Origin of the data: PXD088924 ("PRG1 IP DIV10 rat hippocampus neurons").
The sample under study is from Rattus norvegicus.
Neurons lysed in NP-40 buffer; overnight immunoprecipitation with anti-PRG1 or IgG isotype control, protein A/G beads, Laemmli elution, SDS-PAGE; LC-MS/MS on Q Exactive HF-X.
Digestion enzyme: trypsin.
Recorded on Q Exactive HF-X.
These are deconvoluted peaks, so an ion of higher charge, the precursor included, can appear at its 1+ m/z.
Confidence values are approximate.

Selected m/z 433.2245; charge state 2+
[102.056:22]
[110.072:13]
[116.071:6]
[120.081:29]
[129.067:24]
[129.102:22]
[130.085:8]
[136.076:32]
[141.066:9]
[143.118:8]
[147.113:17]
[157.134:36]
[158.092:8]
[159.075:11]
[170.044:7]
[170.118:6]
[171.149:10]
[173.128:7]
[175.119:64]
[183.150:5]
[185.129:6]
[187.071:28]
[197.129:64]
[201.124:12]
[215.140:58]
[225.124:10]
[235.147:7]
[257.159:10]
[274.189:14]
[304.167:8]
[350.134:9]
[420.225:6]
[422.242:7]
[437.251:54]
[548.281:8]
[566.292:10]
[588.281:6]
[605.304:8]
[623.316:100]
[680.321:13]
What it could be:
* EIGEYVR (prob. 0.99)
Share of listed intensity explained: 58%
Bond coverage: 5 of 6
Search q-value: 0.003
From protein: H/ACA ribonucleoprotein complex subunit DKC1 (Dkc1, P40615)
Residues: 83-89
Precursor neutral mass: 864.434 Da
Peak labels: 102.056 [a1+] | 136.076 [Imm-Y] | 158.092 [y1-NH3+] | 159.075 [int. GE-CO] | 175.119 [y1+] | 187.071 [int. GE] | 215.140 [a2+] | 225.124 [b2-H2O+] | 257.159 [y2-NH3+] | 274.189 [y2+] | 350.134 [int. GEY] | 420.225 [y3-NH3+] | 437.251 [y3+] | 548.281 [y4-H2O+] | 566.292 [y4+] | 605.304 [y5-H2O+] | 623.316 [y5+]